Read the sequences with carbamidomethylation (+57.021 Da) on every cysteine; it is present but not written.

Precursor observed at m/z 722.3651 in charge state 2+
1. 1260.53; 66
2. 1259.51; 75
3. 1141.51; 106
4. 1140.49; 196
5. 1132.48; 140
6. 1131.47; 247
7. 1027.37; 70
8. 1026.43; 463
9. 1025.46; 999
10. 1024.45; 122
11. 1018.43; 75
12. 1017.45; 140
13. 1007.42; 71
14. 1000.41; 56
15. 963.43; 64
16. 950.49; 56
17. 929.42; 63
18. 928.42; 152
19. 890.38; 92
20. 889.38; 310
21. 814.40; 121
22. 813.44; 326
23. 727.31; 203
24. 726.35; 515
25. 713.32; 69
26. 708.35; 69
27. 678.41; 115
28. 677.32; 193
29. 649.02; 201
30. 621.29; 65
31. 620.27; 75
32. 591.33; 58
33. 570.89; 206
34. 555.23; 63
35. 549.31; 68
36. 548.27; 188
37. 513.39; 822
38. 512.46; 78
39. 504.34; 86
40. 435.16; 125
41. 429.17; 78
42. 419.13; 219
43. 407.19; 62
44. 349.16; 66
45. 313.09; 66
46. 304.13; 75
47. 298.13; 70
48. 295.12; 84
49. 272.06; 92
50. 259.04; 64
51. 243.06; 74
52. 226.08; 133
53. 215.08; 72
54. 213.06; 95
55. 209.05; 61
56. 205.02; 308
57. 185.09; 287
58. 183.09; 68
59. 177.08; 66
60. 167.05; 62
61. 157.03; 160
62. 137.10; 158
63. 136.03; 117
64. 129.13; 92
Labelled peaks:
y1 +R[+10.0083]	185.09
y3 +SY	435.16
y4 +L	548.27
y5 +E	677.32
y6 +K[+8.0142]	813.44
y6++	407.19
y7 +D	928.42
y8 +P	1025.46
y8++	513.39
y9 +D	1140.49
y9++	570.89
y10++ +V	620.27
y11++ +G	649.02
b2 +FG	205.02
b3 +V	304.13
b4 +D	419.13
b11	1259.51
y1-H2O	167.05
y8-H2O	1007.42
y8-H2O++	504.34
a2	177.08
prec-H2O++	713.32
Imm-Y	136.03
y4 13C	549.31
y6 13C	814.40
y7 13C	929.42
y8 13C	1026.43
y9 13C	1141.51
b11 13C	1260.53
Ranked matches:
* FGVDPDK[+8.0142]ELSYR[+10.0083] | 99%
Mods: a heavy SILAC label on K7 and a heavy SILAC label on R12
Theoretical neutral mass: 1442.7161 Da
Precursor error: -0.3 ppm
Bonds covered: 10 of 11
Protein match: Cyclin-T1 (CCNT1, O60563)
Neutral mass: 1442.716 Da
Order not shown by the fragments: S10-Y11

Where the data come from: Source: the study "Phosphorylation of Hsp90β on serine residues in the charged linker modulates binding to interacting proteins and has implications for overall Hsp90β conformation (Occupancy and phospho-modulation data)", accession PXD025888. The material is from Homo sapiens. The spectra were recorded on Orbitrap Fusion. Fragment m/z values are accurate only to about 0.5.